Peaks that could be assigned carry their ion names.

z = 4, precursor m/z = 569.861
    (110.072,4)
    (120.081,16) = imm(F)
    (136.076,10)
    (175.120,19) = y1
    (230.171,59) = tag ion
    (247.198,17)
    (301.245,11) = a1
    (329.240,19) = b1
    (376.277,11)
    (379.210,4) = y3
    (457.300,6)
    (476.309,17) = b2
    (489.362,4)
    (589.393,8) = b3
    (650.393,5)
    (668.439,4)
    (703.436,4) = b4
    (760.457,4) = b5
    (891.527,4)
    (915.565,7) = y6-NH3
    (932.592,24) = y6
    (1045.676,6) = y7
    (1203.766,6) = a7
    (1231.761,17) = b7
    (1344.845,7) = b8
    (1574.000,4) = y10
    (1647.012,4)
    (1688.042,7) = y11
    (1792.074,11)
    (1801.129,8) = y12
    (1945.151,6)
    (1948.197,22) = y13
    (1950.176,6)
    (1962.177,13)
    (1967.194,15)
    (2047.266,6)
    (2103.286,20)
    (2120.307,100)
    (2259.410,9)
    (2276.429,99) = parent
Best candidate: (+229.16)-VFLNGNK(+229.16)LPVK(+229.16)GFR
ID confidence: 0.99
Modified residues: a TMT 6/10/11-plex tag on the N-terminus, a TMT 6/10/11-plex tag on K7 and a TMT 6/10/11-plex tag on K11
Chemical formula: C99[13C]12H181N24[15N]3O23
Matched intensity: 59%
From protein: DNA topoisomerase 2-alpha (TOP2A, P11388)
Location: 255-268
Species: Homo sapiens
Precursor neutral mass: 2275.415 Da

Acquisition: Species of origin: Homo sapiens. The sample: strain: iPSC line with NKX2-1 GFP and SFTPC tdTomato reporters; material: iPSC-derived alveolar epithelial type 2 cells; genotype: doxycycline-inducible KRAS G12D in AAVS1; extract: whole proteome; tmt mix: doxycycline vs vehicle. Digestion of the proteins employed trypsin. Source instrument: Q Exactive HF-X. The software merged each recognised isotope cluster into one peak at charge 1.